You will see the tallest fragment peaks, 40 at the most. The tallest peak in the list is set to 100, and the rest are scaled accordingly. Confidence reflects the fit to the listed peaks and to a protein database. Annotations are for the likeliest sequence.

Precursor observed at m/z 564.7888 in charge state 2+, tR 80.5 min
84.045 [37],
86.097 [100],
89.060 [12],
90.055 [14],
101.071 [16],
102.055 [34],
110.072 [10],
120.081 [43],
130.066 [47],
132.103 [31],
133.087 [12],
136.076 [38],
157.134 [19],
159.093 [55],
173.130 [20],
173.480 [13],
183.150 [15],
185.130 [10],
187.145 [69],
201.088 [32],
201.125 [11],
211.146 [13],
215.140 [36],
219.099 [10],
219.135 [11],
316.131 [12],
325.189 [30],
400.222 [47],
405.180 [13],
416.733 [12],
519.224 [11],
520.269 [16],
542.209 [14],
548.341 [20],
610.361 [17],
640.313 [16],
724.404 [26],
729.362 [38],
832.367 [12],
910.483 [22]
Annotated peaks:
y1 +A: 90.055
y2 +E: 219.099
y3 +W: 405.180
y4 +N: 519.224
y6 +PL: 729.362
b2 +TL: 215.140
b4 +GQ: 400.222
b6 +PL: 610.361
b7 +N: 724.404
b8 +W: 910.483
y2-H2O: 201.088
a2: 187.145
int. PL-CO: 183.150
int. PL: 211.146
int. WE: 316.131
int. PLN: 325.189
int. PLNWE: 640.313
E-H2O immonium: 84.045
L/I immonium: 86.097
Q immonium: 101.071
E immonium: 102.055
W immonium: 159.093
Candidates:
#1 TLGQPLNWEA - 99%
PTMs: none
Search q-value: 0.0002
Protein: NAD-dependent protein deacetylase sirtuin-7 (SIRT7, Q9NRC8)
Protein positions: 244-253
Organism: Homo sapiens

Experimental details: Sample source (organism): Homo sapiens. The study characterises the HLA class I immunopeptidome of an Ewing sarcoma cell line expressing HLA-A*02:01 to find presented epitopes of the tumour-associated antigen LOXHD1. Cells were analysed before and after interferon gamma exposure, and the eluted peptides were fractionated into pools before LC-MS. Protease digestion: not performed. Tandem mass spectra were obtained on Orbitrap Fusion by means of HCD fragmentation.